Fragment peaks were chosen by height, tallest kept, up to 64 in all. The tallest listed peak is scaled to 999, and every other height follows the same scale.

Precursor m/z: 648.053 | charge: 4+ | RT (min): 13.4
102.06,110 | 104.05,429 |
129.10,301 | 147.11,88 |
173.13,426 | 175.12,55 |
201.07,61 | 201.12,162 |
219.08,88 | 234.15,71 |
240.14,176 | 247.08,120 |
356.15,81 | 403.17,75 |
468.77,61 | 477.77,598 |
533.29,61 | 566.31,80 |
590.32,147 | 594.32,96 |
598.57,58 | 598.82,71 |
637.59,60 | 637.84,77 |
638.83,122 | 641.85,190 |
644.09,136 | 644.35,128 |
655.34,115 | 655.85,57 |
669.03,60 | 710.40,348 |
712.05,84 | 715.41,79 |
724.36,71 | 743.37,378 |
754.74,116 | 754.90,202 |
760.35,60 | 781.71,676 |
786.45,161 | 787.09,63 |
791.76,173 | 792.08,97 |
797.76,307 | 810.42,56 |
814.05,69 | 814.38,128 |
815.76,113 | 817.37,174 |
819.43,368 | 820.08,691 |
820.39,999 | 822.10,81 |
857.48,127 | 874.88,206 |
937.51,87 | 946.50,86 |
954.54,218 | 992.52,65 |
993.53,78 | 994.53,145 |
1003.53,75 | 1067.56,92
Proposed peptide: MDDGSNYEGRGTERPVDPSHLTR
P(correct): 60%
Other candidates: something unlisted [40%]
Observed mass: 2588.183 Da
Marked peaks: [(102.06, "E immonium"), (104.05, "M immonium"), (175.12, "y1"), (219.08, "a2"), (247.08, "b2"), (710.40, "y6"), (724.36, "y19³⁺"), (743.37, "y20³⁺"), (781.71, "y21³⁺"), (1003.53, "y9-H2O")]

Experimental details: The biological source of the sample is Acididesulfobacillus acetoxydans. Recorded for this sample: strain: DSM 29876; material: cells; medium: anoxic basal medium with glycerol and yeast extract; time: mid-exponential phase; treatment: sulfate as electron acceptor (20 mM sulfate). Protease for the digest: trypsin. Instrument: Orbitrap Exploris 480, HCD.